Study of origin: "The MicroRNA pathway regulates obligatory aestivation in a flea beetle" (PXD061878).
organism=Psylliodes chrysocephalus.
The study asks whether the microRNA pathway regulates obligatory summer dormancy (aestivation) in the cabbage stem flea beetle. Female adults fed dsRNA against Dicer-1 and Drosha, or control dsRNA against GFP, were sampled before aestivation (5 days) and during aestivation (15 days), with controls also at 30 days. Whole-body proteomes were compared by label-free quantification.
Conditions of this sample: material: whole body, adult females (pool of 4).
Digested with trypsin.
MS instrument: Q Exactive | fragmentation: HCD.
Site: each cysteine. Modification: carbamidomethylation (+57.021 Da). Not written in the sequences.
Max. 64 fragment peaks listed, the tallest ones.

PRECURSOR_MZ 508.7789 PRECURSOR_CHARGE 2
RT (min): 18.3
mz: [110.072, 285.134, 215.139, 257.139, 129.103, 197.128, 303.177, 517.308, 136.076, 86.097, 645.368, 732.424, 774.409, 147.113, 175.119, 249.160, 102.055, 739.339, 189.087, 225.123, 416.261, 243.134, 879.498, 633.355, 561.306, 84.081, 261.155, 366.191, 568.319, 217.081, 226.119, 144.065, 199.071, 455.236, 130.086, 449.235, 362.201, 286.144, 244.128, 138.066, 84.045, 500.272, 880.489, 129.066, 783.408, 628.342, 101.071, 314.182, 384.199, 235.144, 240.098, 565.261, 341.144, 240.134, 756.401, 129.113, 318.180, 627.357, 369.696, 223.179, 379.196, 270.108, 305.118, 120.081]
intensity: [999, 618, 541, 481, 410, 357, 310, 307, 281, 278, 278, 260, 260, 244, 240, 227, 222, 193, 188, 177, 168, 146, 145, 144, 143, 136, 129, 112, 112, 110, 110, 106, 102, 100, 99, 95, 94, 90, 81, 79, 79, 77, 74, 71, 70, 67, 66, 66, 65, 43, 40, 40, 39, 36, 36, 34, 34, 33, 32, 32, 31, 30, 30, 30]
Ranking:
  HFVALSTNK (confident, 99%)
PTMs: none | Molecular formula: C46H73N13O13 | Error: -1.8 ppm | Share of listed intensity explained: 50% | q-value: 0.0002 | Source protein: Glucose-6-phosphate isomerase (PSYICH_LOCUS11552, A0A9P0D3Q4) | Protein positions: 245-253 | Taxon: Psylliodes chrysocephalus | Observed mass: 1015.543 Da | Order taken from the database: none
Peak labels:
110.072: H immonium
285.134: b2
257.139: a2
129.103: y1-H2O
86.097: L/I immonium
732.424: y7
147.113: y1
189.087: int. ST
225.123: y4^2
879.498: y8
633.355: y6
84.081: K-NH3 immonium
261.155: y2
366.191: b3-H2O
568.319: b5
455.236: b4
130.086: y1-NH3
449.235: y4
362.201: y3
244.128: y2-NH3
500.272: p-NH3^2
384.199: b3
756.401: b7
318.180: int. FVA
369.696: b7-H2O^2
120.081: F immonium
Probably co-isolated: ELEQTIQR (2+, m/z 508.77): y1 175.119, b2 243.134, y2 303.177, y3 416.261, y4 517.308, y5 645.368, y6 774.409